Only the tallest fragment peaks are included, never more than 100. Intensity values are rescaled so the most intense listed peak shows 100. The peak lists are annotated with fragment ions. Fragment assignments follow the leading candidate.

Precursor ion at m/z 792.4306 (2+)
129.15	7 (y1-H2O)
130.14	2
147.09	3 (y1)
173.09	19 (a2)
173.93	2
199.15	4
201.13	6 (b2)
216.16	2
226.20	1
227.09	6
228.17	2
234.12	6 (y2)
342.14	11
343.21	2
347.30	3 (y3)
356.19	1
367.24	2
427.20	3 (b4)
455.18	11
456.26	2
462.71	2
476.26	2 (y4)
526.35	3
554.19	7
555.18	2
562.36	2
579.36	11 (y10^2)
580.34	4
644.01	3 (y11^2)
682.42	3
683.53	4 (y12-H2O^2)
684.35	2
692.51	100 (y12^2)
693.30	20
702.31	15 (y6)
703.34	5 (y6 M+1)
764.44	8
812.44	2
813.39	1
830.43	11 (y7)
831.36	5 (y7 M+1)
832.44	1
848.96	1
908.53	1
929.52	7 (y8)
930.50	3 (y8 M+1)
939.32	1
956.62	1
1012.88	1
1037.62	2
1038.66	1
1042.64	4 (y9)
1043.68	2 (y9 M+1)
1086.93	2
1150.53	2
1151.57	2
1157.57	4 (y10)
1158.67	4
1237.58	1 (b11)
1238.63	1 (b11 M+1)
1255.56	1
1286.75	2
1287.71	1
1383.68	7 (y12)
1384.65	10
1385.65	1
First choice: TVPEDLVKPEELSK (prob. 99%)
PTMs: none | Formula: C70H118N16O25 | Precursor mass error: +0.8 ppm | Explained intensity: 63% | Bonds covered: 11 of 13 | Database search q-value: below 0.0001

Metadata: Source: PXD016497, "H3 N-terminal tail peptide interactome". Species sampled: Xenopus laevis. The study asks why the histone variant H3.3, and in particular its serine 31, is required for Xenopus gastrulation. Biotinylated H3.3 N-terminal tail peptides (wild type, S31A, phospho-mimic S31D) were used as baits in pull-downs from interphase or mitotic Xenopus egg extracts to identify proteins attracted or repelled by the S31 change. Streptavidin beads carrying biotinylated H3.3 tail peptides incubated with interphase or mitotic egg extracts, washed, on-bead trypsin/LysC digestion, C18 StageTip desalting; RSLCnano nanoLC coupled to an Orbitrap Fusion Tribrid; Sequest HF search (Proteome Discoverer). Sample conditions: material: egg extract; extract: biotinylated H3.3 N-terminal tail peptide pull-down, streptavidin beads. The peptides come from proteins digested with trypsin. Fragmentation: HCD. Fragment tolerance: 0.5 m/z.